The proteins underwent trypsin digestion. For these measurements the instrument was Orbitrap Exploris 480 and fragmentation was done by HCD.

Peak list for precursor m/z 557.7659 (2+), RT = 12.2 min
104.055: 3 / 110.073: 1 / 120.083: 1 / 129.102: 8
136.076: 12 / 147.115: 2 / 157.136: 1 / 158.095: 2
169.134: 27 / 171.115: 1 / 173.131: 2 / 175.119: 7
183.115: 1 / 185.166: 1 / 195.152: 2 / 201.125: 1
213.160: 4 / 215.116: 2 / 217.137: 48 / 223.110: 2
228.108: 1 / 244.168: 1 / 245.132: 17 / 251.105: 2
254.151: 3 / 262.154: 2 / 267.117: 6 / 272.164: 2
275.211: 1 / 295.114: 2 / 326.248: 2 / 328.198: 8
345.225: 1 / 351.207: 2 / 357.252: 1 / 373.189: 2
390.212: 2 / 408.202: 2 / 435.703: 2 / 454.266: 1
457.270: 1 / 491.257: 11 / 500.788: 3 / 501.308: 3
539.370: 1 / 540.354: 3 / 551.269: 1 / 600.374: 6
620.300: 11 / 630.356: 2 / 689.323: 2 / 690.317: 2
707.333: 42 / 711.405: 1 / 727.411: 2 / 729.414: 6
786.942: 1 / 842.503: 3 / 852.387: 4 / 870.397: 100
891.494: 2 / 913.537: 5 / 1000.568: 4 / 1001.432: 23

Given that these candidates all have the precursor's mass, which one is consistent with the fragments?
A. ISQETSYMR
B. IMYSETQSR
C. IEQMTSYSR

B fits best. Match counts for b and y ions: 3 for A, 11 for B and 4 for C.

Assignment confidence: confident
Annotation:
175.119 → y1
262.154 → y2
390.212 → y3
491.257 → y4
620.300 → y5
707.333 → y6
870.397 → y7
435.703 → y7^2
1001.432 → y8
245.132 → b2
408.202 → b3
158.095 → y1-NH3
373.189 → y3-NH3
689.323 → y6-H2O
690.317 → y6-NH3
852.387 → y7-H2O
217.137 → a2
223.110 → int YS-CO
251.105 → int YS
267.117 → int MY-CO
295.114 → int MY
104.055 → M immonium
136.076 → Y immonium